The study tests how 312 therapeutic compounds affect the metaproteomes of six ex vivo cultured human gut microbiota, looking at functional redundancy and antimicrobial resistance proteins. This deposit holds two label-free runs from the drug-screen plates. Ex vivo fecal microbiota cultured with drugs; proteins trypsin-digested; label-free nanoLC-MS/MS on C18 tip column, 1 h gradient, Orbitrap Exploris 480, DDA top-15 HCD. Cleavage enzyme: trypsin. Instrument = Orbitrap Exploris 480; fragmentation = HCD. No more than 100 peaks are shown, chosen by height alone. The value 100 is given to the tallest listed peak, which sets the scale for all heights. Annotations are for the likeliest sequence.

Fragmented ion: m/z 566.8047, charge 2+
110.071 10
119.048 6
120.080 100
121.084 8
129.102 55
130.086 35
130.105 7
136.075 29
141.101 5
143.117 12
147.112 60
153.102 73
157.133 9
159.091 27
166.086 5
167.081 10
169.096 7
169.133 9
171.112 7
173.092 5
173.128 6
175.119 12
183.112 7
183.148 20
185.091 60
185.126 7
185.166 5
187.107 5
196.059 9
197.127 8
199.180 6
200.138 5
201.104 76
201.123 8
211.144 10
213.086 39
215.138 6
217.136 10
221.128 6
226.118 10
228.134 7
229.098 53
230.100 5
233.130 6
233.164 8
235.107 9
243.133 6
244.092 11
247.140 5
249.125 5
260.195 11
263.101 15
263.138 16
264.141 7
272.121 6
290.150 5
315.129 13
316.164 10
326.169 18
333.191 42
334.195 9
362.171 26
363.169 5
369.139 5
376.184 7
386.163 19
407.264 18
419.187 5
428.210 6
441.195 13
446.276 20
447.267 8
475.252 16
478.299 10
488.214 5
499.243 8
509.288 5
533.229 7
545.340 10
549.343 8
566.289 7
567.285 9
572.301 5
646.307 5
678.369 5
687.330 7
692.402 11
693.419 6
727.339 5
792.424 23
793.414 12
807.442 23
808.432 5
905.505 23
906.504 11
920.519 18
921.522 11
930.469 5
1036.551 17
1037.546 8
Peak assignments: 147.112 -> y1 +K, 333.191 -> y2 +W, 446.276 -> y3 +L, 545.340 -> y4 +V, 692.402 -> y5 +F, 807.442 -> y6 +D, 920.519 -> y7 +L, 509.288 -> y8++ +P, 213.086 -> b2 +DP, 326.169 -> b3 +L, 441.195 -> b4 +D, 687.330 -> b6 +FV, 129.102 -> y1-H2O, 130.086 -> y1-NH3, 316.164 -> y2-NH3, 185.091 -> a2, 362.171 -> DFV internal, 376.184 -> LDF internal, 475.252 -> LDFV internal, 572.301 -> PLDFV internal, 120.080 -> immonium F, 159.091 -> immonium W, 121.084 -> immonium F M+1, 130.105 -> y1-H2O M+1, 334.195 -> y2 M+1, 921.522 -> y7 M+1
Shortlist: {"DPLDFVLWK": "very strong, 99%"}
Modifications: none; Formula: C56H81N11O14; Calculated mass: 1131.5964 Da; Error: -1.4 ppm; Explained intensity: 43%; Bonds covered: 8 of 8; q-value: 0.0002; Order not fixed by the main ion series: none